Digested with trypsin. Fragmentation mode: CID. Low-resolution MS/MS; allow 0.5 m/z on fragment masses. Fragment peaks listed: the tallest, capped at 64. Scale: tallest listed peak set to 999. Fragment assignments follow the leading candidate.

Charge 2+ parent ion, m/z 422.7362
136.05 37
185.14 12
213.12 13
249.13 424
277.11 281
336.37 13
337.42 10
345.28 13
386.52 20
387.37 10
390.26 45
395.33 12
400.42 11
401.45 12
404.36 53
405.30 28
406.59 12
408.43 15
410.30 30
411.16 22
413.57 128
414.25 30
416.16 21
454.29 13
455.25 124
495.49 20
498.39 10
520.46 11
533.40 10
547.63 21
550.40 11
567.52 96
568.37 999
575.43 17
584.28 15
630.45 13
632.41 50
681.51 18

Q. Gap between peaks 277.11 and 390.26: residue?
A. The residue matching the gap of 113.15 is leucine or isoleucine (L/I), residue mass 113.08.

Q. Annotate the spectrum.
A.
m/z 455.25: y(4)
m/z 568.37: y(5) +L
m/z 277.11: b(2) +YI
m/z 390.26: b(3) +L
m/z 249.13: a(2)
m/z 413.57: precursor-H2O++

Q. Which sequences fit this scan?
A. YILGQDK[Label:13C(6)15N(2)]
Confidence: confident

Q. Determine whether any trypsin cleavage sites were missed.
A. No missed sites.

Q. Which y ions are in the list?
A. y4 and y5.

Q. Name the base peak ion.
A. m/z: 568.37 | Ion: y(5) | Description: the last 5 residues (LGQDK), charge 1+